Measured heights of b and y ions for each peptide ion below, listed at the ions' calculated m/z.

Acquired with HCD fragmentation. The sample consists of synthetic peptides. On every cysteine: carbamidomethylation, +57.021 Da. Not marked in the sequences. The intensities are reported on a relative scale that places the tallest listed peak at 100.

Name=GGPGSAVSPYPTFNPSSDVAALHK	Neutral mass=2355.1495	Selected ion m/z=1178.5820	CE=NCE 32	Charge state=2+
147.1128(5) = y1
212.1030(11) = b3
269.1244(26) = b4
284.1717(56) = y2
356.1565(27) = b5
397.2558(22) = y3
427.1936(53) = b6
468.2929(25) = y4
526.2620(47) = b7
539.3300(27) = y5
613.2940(42) = b8
638.3984(34) = y6
643.3304(3) = y12++
710.3468(5) = b9
742.3806(50) = y14++
753.4254(11) = y7
823.9123(7) = y15++
840.4574(12) = y8
872.4387(18) = y16++
873.4101(37) = b10
915.9547(19) = y17++
927.4894(7) = y9
965.4889(3) = y18++
1024.5422(98) = y10
1071.5105(4) = b12
1105.5293(3) = b23++
1121.5605(11) = y22++
1138.5851(39) = y11
1218.5790(5) = b13
1285.6536(18) = y12
1332.6219(7) = b14
1386.7012(8) = y13
1483.7540(100) = y14
1516.7067(3) = b16
1646.8173(12) = y15
1743.8701(81) = y16
1830.9021(45) = y17
1929.9705(10) = y18

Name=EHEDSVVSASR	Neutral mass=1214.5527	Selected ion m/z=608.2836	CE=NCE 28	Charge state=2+
175.1190(5) = y1
262.1510(9) = y2
267.1088(89) = b2
333.1881(10) = y3
396.1514(31) = b3
420.2201(52) = y4
511.1783(9) = b4
519.2885(50) = y5
543.7623(66) = y10++
598.2103(6) = b5
618.3569(22) = y6
697.2787(7) = b6
705.3890(32) = y7
796.3472(6) = b7
820.4159(54) = y8
883.3792(1) = b8
949.4585(100) = y9
954.4163(1) = b9
1041.4484(1) = b10

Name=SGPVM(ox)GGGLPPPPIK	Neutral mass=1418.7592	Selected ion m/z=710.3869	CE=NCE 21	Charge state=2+
147.1128(6) = y1
242.1135(4) = b3
260.1969(1) = y2
341.1819(12) = b4
357.2496(5) = y3
454.3024(10) = y4
488.2173(24) = b5
540.2995(3) = y11++
545.2388(5) = b6
551.3552(13) = y5
602.2603(3) = b7
638.3601(75) = y13++
648.4079(100) = y6
659.2817(3) = b8
666.8708(7) = y14++
761.4920(4) = y7
772.3658(60) = b9
818.5134(5) = y8
869.4186(8) = b10
875.5349(8) = y9
932.5564(39) = y10
966.4713(6) = b11
1063.5240(4) = b12
1079.5918(26) = y11
1178.6602(2) = y12
1273.6609(4) = b14

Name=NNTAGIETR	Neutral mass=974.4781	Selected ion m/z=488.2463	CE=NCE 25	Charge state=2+
175.1190(3) = y1
229.0931(73) = b2
259.6503(1) = y4++
276.1666(18) = y2
288.1610(1) = y5++
323.6796(1) = y6++
330.1408(22) = b3
374.2034(3) = y7++
401.1779(4) = b4
405.2092(28) = y3
431.2249(3) = y8++
458.1994(2) = b5
518.2933(12) = y4
571.2834(1) = b6
575.3148(100) = y5
646.3519(99) = y6
700.3260(1) = b7
747.3995(80) = y7
861.4424(2) = y8